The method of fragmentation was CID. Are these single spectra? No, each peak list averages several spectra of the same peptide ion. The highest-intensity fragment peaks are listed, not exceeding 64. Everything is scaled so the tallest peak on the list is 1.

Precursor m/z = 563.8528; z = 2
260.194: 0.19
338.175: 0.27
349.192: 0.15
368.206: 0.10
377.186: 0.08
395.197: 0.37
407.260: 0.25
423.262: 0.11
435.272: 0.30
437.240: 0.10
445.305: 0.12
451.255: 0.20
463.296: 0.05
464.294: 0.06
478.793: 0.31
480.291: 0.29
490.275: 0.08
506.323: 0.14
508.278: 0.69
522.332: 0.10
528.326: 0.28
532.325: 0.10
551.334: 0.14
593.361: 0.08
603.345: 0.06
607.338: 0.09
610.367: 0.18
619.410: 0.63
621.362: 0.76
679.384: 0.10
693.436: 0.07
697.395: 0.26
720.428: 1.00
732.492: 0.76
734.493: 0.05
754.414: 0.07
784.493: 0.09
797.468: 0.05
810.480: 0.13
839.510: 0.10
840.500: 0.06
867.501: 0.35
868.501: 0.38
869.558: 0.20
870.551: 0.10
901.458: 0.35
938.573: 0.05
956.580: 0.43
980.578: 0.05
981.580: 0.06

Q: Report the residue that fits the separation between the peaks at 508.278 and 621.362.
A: Delta = 113.084; match: leucine or isoleucine (L/I) (residue mass 113.084).

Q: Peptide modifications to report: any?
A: No.

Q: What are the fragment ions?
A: y(2) 260.194, internal SHI 338.175, b(4)-H2O 377.186, b(4) 395.197, y(3) 407.260, y(7)(2+) 435.272, internal VSHI 437.240, internal SHIL 451.255, internal HILV 463.296, y(8)(2+) 478.793, a(5) 480.291, b(5)-H2O 490.275, y(4) 506.323, b(5) 508.278, y(9)(2+) 528.326, a(6) 593.361, b(6)-H2O 603.345, y(5) 619.410, b(6) 621.362, b(7) 720.428, y(6) 732.492, a(8) 839.510, a(8)+i 840.500, b(8) 867.501, b(8)+i 868.501, y(7) 869.558, y(7)+i 870.551, y(8)-H2O 938.573, y(8) 956.580, b(9) 980.578, b(9)+i 981.580

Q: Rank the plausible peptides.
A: AVSHILVFLK [99%]

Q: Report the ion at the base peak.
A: Ion b(7) is the peak at m/z 720.428: the first 7 residues (AVSHILV), charge 1+.

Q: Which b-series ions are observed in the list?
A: b4, b5, b6, b7, b8 and b9.

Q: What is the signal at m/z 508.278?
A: m/z 508.278 represents b(5), namely the first 5 residues (AVSHI), charge 1+.